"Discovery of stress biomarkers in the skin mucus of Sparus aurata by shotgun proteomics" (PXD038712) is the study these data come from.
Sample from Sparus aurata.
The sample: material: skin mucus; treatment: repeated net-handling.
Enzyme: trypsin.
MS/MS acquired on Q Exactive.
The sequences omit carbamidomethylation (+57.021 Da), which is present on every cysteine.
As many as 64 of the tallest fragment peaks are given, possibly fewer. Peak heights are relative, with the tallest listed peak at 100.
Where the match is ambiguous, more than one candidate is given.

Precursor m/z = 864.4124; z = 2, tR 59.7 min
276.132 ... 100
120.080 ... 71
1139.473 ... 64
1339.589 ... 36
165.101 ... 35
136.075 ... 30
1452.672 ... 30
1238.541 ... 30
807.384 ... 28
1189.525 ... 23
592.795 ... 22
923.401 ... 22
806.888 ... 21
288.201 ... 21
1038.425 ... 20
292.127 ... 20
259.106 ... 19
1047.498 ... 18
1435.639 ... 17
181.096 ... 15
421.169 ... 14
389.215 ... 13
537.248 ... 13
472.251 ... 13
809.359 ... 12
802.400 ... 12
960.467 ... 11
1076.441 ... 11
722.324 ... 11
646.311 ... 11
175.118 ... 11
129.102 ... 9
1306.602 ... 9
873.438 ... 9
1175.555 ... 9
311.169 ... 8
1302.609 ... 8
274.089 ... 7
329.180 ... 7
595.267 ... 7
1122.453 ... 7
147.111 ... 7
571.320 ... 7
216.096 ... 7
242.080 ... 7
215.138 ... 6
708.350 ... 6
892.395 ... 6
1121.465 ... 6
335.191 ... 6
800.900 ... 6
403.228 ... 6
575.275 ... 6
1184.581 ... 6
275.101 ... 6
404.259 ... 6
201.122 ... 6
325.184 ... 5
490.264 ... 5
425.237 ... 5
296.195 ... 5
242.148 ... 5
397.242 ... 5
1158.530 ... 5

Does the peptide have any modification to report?
No, none to report.

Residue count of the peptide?
It has 16 residues.

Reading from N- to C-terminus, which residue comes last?
Lysine (K)

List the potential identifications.
FQLTVTDNSGQSDSTK
ID confidence: fairly confident, 90%

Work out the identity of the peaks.
120.080,imm. F
129.102,y1-H2O
147.111,y1
201.122,int. TV
215.138,int. LT
216.096,int. QS
242.148,int. QL
259.106,b2-NH3
276.132,b2
335.191,y3
389.215,b3
472.251,b4-H2O
490.264,b4
537.248,y5
571.320,b5-H2O
722.324,y7
809.359,y8
923.401,y9
1038.425,y10
1121.465,y11-H2O
1122.453,y11-NH3
1139.473,y11
1238.541,y12
1339.589,y13
1435.639,y14-NH3
1452.672,y14
Probable second peptide in the scan: YQEMQSSAGVAGDDLR (2+, m/z 863.89): y1 175.118, y2 288.201, b2 292.127, y3 403.228, b3 421.169, y5 575.275, y6 646.311, y8 802.400, y9 873.438, y10 960.467, y11 1047.498, y12 1175.555, y13 1306.602